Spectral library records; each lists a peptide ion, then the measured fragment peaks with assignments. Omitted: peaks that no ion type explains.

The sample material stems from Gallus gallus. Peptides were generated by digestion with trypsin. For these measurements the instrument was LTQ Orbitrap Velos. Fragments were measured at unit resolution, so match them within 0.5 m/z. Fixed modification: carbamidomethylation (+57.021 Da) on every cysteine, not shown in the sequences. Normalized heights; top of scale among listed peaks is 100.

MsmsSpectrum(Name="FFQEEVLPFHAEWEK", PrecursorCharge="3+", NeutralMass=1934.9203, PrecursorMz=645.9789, msms=[
    (267.18, 15, "a_2"),
    (295.24, 6, "b_2"),
    (400.15, 7, "y_6++"),
    (423.21, 7, "b_3"),
    (522.34, 71, "y_8++"),
    (547.99, 14, "y_13+++"),
    (552.19, 7, "b_4"),
    (578.95, 43, "y_9++"),
    (591.47, 9, "y_4"),
    (597.13, 11, "y_14+++"),
    (662.38, 8, "y_5"),
    (692.87, 16, "y_11++"),
    (748.35, 16, "y_12-H2O++"),
    (757.59, 78, "y_12++"),
    (780.18, 21, "b_6"),
    (799.49, 5, "y_6"),
    (821.64, 100, "y_13++"),
    (893.51, 7, "b_7"),
    (894.80, 15, "y_14++"),
    (1043.49, 26, "y_8"),
    (1044.48, 9, "y_8 M+1"),
    (1156.64, 4, "y_9")
])
Match confidence: confident, 99%